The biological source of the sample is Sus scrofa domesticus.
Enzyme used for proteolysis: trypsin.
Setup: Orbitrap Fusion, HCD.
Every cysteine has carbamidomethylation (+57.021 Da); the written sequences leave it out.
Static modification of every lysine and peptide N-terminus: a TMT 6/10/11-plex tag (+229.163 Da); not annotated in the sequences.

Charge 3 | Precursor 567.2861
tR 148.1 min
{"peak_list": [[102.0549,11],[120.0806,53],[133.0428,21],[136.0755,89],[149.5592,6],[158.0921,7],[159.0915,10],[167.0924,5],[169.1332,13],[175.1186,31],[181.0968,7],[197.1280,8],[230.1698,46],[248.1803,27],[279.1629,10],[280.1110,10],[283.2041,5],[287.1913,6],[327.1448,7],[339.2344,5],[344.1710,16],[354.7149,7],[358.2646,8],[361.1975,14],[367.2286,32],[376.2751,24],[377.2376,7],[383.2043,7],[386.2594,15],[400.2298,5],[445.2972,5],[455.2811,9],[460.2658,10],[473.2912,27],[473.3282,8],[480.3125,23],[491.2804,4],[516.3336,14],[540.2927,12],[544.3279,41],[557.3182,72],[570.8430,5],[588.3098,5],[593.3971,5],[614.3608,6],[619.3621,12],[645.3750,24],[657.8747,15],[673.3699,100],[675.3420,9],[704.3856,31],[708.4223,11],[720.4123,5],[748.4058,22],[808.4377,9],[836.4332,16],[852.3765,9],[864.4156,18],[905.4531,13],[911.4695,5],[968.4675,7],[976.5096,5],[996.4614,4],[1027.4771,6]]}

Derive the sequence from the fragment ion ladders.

The 3+ precursor ion, m/z 567.2861, has neutral mass 1698.836 Da.

y series, reading in from the C-terminus, initial value water plus a proton (19.018):
y1 175.1186: +156.1008 = R
y2 361.1975: +186.0789 = W
y3 460.2658: +99.0683 = V
y4 557.3182: +97.0524 = P
y5 704.3856: +147.0674 = F
y6 864.4156: +160.0300 = C(+57.02)
y7 1027.4771: +163.0615 = Y
Step from the last y ion to MH+: 672.37 = a gap that this step does not resolve

b ions: N-terminus first, starting mass one proton (1.007):
b1 287.1913: +286.1840 = G with the terminal +229.16
b2 386.2594: +99.0681 = V
b3 473.2912: +87.0318 = S
b4 544.3279: +71.0367 = A
b5 673.3699: +129.0420 = E
b6 836.4332: +163.0633 = Y
b7 996.4614: +160.0282 = C(+57.02)

Calculated mass 1698.839 Da; matched peptide GVSAEYCFPVWR.

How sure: high
Assigned peaks: b5+ 673.3699 | imm Y 136.0755 | y4+ 557.3182 | imm F 120.0806 | intact tag 230.1698 | b4+ 544.3279 | y1+ 175.1186 | y5+ 704.3856 | b3+ 473.2912 | a5+ 645.3750 | imm C(cam) 133.0428 | y6+ 864.4156 | y2-NH3+ 344.1710 | b6+ 836.4332 | b2+ 386.2594 | y2+ 361.1975 | a4+ 516.3336 | PV-CO internal 169.1332 | y4-NH3+ 540.2927 | imm E 102.0549 | y3+ 460.2658 | y4++ 279.1629 | imm W 159.0915 | a6+ 808.4377 | b3-H2O+ 455.2811 | a2+ 358.2646 | PV internal 197.1280 | y1-NH3+ 158.0921 | PVW internal 383.2043 | a7+ 968.4675 | y7+ 1027.4771 | b1+ 287.1913 | a3+ 445.2972 | b7+ 996.4614